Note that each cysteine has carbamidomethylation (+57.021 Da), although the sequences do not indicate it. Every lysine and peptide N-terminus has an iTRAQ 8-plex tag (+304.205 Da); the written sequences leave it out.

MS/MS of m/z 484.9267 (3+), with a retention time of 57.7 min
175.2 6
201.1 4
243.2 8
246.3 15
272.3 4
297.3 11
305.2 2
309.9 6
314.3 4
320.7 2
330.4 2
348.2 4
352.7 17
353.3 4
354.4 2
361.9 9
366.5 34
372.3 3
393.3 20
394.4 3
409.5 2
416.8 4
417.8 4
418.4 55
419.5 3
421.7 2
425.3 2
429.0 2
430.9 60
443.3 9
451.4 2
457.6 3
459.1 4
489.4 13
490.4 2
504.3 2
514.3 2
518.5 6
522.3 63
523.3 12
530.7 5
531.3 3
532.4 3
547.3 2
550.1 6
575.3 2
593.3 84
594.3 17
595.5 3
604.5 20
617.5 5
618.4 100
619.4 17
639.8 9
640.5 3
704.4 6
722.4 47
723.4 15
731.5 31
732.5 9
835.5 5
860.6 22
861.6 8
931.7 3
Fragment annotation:
y1	175.2
y2	246.3
y5²⁺	297.3
y6-H2O²⁺	352.7
y6²⁺	361.9
b4²⁺	366.5
y3	393.3
y3+i	394.4
y7²⁺ or b1	418.4
b5²⁺	430.9
b2	489.4
b2+i	490.4
y4-H2O	504.3
y9²⁺	518.5
y4	522.3
y4+i	523.3
y5-H2O	575.3
y5	593.3
y5+i	594.3
b8²⁺	604.5
b3	618.4
b3+i	619.4
b9²⁺	639.8
y6-H2O	704.4
y6	722.4
y6+i	723.4
b4	731.5
b4+i	732.5
y7	835.5
b5	860.6
b5+i	861.6
b6	931.7
Suggested sequence: IAEIEAEM(+15.99)AR (prob. 99%)
Modified residues: oxidation on M8 | Monoisotopic mass: 1451.7597 Da | Precursor error: -1.0 ppm | Explained intensity: 86% | Backbone bonds with an ion: 9 of 9 | Source protein: Developmentally-regulated GTP-binding protein 1 (Drg1, Q5I0F0) | Observed mass: 1451.758 Da

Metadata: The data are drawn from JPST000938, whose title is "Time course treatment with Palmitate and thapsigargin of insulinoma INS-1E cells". Organism of origin: Rattus rattus. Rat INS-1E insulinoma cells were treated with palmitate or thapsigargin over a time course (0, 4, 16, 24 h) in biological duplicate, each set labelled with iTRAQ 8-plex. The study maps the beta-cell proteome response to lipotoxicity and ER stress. Sample details: material: INS-1E insulinoma cells; strain: INS-1E. Peptides were generated by digestion with trypsin. Fragmentation: CID; instrument: LTQ Orbitrap Velos. Fragments were measured at unit resolution, so match them within 0.5 m/z.